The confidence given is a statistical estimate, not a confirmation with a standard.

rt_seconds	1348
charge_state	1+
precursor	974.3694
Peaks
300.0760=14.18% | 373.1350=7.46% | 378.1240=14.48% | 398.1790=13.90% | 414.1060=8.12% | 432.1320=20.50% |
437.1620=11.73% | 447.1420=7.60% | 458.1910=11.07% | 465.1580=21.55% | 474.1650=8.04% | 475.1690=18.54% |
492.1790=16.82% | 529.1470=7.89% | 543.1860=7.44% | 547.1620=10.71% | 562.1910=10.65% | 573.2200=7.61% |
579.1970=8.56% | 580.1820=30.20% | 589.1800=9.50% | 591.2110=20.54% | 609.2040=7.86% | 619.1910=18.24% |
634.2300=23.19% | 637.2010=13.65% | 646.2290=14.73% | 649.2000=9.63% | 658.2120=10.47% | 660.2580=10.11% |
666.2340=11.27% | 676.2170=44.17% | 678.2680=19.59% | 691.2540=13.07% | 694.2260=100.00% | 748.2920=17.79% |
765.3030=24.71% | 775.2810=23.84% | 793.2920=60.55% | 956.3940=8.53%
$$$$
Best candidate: DSDFDGGVY
Certainty: 99%
Mods: none; Molecular formula: C42H55N9O18; Share of listed intensity explained: 54%; Bonds covered: 5 of 8; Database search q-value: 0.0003; Organism: Homo sapiens
Fragment assignments: b_7 694.2260, b_8 793.2920, b_7-H2O 676.2170, b_5 580.1820, a_8 765.3030, b_8-H2O 775.2810, b_4 465.1580, b_6-H2O 619.1910, int(DFD) 378.1240, b_6 637.2010, a_4 437.1620, a_7 666.2340, a_6 609.2040, b_4-H2O 447.1420

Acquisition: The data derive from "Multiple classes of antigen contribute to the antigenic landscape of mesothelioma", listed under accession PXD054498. Origin (species): Homo sapiens. Sample conditions: material: pleural effusion cells; clinical group: epithelioid malignant pleural mesothelioma; extract: HLA class I peptides (W6/32 immunoprecipitation). Digestion: none; peptides measured without protease treatment. Spectra were acquired on Bruker Daltonics timsTOF series.